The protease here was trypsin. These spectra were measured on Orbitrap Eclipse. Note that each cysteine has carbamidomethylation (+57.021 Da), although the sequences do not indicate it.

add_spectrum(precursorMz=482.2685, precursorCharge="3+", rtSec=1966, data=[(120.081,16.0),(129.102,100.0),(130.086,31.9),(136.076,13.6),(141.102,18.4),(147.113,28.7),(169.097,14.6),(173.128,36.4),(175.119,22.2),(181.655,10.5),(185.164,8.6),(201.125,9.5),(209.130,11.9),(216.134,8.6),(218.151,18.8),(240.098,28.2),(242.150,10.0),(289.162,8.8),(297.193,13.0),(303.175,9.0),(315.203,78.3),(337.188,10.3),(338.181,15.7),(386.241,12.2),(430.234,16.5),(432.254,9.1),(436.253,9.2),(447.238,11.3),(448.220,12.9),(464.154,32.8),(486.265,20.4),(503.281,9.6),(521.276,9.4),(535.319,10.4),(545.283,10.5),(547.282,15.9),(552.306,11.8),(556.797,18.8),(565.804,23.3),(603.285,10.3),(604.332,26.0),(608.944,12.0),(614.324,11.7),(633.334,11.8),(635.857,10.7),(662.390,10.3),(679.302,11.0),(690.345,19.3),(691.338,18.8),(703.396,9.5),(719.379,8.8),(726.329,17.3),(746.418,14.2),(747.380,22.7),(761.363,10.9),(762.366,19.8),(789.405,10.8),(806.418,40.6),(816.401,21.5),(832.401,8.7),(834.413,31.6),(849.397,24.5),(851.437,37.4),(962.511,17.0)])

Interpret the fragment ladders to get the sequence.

Converting the precursor at m/z 482.2685 (3+) to neutral mass gives 1443.784 Da.

y-ion ladder, read starting at the C-terminus, from H2O plus a proton (19.018):
y1 147.113: +128.095 = K
y2 218.151: +71.038 = A
y3 315.203: +97.052 = P
y4 386.241: +71.038 = A
Remaining mass between the last y ion and MH+: 1058.55 = an unresolved gap

The b series is read from the N-terminus and starts from a proton (1.007):
b ion 486.265: +485.258 = an unresolved gap
b ion 633.334: +147.069 = F
b ion 747.380: +114.046 = maybe N, or G + G
b ion 834.413: +87.033 = S
b ion 962.511: +128.098 = K

The complement of y 386.241 lies 97.05 from b 962.511: P

That gives {485.258}F{114.046}SKPAPAK; these steps do not settle the rest.

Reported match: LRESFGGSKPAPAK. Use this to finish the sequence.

485.258 = LRES (calculated 485.260)
114.046 = GG (calculated 114.043)
Total: 1443.783 Da calculated, 1443.784 Da from the precursor.

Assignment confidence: 99%
Identified fragments: 120.081 (imm. F) | 129.102 (y1-H2O) | 130.086 (y1-NH3) | 147.113 (y1) | 201.125 (y2-NH3) | 218.151 (y2) | 242.150 (y5++) | 297.193 (y3-H2O) | 315.203 (y3) | 337.188 (internal PAPA) | 386.241 (y4) | 486.265 (b4) | 521.276 (b10-H2O++) | 556.797 (b11-H2O++) | 565.804 (b11++) | 614.324 (b12++) | 633.334 (b5) | 747.380 (b7) | 806.418 (a8) | 816.401 (b8-H2O) | 834.413 (b8) | 962.511 (b9)